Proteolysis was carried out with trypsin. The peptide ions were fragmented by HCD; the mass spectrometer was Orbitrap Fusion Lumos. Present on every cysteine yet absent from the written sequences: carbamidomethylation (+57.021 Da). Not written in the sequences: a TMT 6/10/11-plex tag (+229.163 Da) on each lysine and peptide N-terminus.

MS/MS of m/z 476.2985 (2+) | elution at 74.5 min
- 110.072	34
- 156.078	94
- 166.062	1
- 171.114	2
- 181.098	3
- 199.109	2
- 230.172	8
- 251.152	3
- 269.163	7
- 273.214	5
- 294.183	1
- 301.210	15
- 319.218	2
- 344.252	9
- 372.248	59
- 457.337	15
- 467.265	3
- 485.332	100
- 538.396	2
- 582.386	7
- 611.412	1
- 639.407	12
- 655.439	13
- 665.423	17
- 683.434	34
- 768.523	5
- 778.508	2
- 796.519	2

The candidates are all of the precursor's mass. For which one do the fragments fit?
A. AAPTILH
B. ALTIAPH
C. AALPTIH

Chosen: C (AALPTIH). The b and y ion matches total 6 for A, 3 for B and 9 for C.

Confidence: 99%
Annotated peaks:
mz,ion
156.08,y1
269.16,y2
467.27,y4
301.21,b1
372.25,b2
485.33,b3
582.39,b4
683.43,b5
796.52,b6
251.15,y2-H2O
665.42,b5-H2O
778.51,b6-H2O
273.21,a1
344.25,a2
457.34,a3
655.44,a5
768.52,a6
171.11,internal PT-CO
181.10,internal PT-H2O
199.11,internal PT
110.07,imm H
230.17,intact tag